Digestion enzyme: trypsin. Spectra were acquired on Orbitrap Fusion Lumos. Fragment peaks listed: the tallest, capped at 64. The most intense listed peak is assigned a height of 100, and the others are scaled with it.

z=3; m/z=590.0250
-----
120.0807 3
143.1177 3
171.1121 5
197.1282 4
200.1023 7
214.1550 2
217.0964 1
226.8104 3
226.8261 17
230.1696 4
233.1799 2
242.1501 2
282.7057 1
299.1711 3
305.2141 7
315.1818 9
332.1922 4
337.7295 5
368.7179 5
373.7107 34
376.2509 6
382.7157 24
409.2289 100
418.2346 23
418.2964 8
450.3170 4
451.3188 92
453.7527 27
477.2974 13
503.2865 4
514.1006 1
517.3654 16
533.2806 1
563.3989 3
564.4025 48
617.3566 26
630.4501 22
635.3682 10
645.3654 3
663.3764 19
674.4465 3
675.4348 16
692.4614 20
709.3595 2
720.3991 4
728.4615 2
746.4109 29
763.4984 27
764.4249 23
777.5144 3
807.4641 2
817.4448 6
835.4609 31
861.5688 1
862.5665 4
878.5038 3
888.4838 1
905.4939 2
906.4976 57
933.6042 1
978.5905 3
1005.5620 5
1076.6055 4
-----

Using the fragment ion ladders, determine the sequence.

The precursor ion (m/z 590.0250, charge 3+) has a neutral mass of 1767.053 Da.

Reading from the C-terminal end, the y series starts at water plus a proton (19.018):
y1 451.3188: +432.3010 = K(+304.21)
y2 564.4025: +113.0837 = L/I
y3 692.4614: +128.0589 = Q
y4 763.4984: +71.0370 = A
y5 862.5665: +99.0681 = V
y6 933.6042: +71.0377 = A
Subtracting the last y ion from MH+: 834.46 = a gap that this step does not resolve

We read the b series from the N-terminus, starting from a proton (1.007):
b1 376.2509: +375.2436 = A with the terminal +304.21
b2 477.2974: +101.0465 = T
b3 663.3764: +186.0790 = W
b4 764.4249: +101.0485 = T
b5 835.4609: +71.0360 = A
b6 906.4976: +71.0367 = A
b7 1005.5620: +99.0644 = V
b8 1076.6055: +71.0435 = A
Final b -> MH+ less water: 673.44 = a gap that this step does not resolve

Calculated mass 1767.054 Da; matched peptide [TMTpro]-ATWTAAVAQIK[TMTpro]. Caveat: nothing in these steps tells L from I.

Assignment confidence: 0.99
Fragment annotation: int(AV-CO) at 143.1177, int(AV) at 171.1121, int(AQ) at 200.1023, int(QI-CO) at 214.1550, int(QI) at 242.1501, y2++ at 282.7057, int(VAQ) at 299.1711, cleaved tag at 305.2141, b1 at 376.2509, y1 at 451.3188, b2 at 477.2974, y2 at 564.4025, b3-H2O at 645.3654, b3 at 663.3764, y3-H2O at 674.4465, y3-NH3 at 675.4348, y3 at 692.4614, b4-H2O at 746.4109, y4 at 763.4984, b4 at 764.4249, a5 at 807.4641, b5-H2O at 817.4448, b5 at 835.4609, y5 at 862.5665, a6 at 878.5038, b6-H2O at 888.4838, b6 at 906.4976, y6 at 933.6042, b7 at 1005.5620, b8 at 1076.6055